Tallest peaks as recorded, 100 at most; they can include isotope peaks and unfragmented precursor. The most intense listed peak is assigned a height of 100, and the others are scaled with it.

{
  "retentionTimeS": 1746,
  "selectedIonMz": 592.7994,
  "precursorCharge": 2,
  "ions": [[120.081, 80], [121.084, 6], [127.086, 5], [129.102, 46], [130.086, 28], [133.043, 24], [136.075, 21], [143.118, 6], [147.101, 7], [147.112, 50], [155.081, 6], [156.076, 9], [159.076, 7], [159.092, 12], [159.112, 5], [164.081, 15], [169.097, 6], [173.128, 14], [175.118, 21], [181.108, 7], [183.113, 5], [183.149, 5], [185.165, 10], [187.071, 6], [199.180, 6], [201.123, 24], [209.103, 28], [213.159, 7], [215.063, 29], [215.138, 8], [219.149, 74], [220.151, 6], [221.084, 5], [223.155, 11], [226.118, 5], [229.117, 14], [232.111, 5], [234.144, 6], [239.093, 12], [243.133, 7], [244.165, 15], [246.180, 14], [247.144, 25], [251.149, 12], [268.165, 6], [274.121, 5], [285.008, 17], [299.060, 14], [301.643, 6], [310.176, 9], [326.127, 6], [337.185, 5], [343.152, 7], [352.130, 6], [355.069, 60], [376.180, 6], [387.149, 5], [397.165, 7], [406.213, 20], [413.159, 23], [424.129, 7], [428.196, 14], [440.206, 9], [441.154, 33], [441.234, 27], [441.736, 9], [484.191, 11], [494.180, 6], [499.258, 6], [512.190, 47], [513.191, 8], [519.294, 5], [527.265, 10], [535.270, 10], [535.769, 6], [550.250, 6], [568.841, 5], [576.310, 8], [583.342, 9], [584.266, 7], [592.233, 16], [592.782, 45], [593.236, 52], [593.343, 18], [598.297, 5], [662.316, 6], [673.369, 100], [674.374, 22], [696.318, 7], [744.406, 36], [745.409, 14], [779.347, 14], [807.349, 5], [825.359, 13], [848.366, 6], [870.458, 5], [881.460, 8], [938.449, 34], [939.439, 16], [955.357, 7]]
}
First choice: FVLEQEEYK, 0.90
Modified residues: none
Elemental formula: C55H81N11O18
Calculated mass: 1183.5761 Da
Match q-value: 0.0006
Precursor neutral mass: 1183.584 Da
Order taken from the database: F1-V2, Q5-E7
Assigned peaks: [(120.081, "Imm-F"), (121.084, "Imm-F 13C"), (129.102, "y1-H2O"), (130.086, "y1-NH3"), (136.075, "Imm-Y"), (147.112, "y1"), (219.149, "a2"), (220.151, "a2 13C"), (247.144, "b2"), (310.176, "y2"), (387.149, "EQE internal"), (550.250, "y4-H2O"), (696.318, "y5"), (807.349, "y6-H2O"), (825.359, "y6"), (938.449, "y7")]

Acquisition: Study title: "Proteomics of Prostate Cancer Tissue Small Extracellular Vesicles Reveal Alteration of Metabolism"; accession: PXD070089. Source species: Mus musculus. The protease here was trypsin. Data were collected with HCD fragmentation on Q Exactive HF.